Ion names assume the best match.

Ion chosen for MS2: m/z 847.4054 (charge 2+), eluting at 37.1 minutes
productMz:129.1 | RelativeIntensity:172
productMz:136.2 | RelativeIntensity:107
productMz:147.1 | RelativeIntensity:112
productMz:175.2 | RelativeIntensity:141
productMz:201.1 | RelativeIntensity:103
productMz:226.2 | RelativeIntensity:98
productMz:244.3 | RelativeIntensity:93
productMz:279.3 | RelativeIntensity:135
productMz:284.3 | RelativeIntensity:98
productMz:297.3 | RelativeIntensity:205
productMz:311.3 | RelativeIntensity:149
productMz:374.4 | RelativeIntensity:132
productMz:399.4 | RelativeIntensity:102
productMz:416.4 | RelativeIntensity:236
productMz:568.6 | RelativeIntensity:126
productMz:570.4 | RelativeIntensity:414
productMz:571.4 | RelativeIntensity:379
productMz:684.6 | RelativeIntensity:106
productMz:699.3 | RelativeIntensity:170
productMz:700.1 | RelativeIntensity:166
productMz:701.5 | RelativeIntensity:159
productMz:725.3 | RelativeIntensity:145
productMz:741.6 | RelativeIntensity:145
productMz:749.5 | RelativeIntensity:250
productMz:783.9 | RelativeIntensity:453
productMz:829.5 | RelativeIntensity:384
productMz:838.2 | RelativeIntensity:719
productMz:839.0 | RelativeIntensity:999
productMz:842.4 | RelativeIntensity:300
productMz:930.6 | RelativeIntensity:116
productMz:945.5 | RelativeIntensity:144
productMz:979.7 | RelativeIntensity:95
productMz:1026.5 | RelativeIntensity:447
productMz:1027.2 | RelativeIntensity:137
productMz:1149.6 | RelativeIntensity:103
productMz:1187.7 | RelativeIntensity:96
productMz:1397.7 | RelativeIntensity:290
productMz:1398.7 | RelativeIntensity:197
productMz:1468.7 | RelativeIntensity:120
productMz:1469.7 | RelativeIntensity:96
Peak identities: 136.2 = Imm-Y | 175.2 = y1 | 226.2 = b2 | 279.3 = b3-H2O | 297.3 = b3 | 416.4 = y4 | 699.3 = y12++ | 749.5 = y7 | 783.9 = y14++ | 838.2 = precursor-H2O++ | 945.5 = b8 | 1149.6 = b10 | 1187.7 = y10 | 1397.7 = y12 | 1398.7 = y12 iso1 | 1468.7 = y13 | 1469.7 = y13 iso1
Proposed sequence: KPAPIC(cam)YDGFEPSGR
Certainty: confident
Mods: carbamidomethylation on C6 | Monoisotopic mass: 1692.7930 Da | Explained intensity: 41% | Bond coverage: 8 of 14 | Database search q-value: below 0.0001 | Precursor neutral mass: 1692.796 Da | Stretches of unproven order: P4-I5, C6-D8, G9-F10, P12-G14

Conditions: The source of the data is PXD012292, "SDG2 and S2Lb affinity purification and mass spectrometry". The sample originates from Arabidopsis thaliana. Enzyme used for proteolysis: trypsin. Which instrument? Orbitrap Fusion. Expect fragment mass errors of up to 0.5 m/z.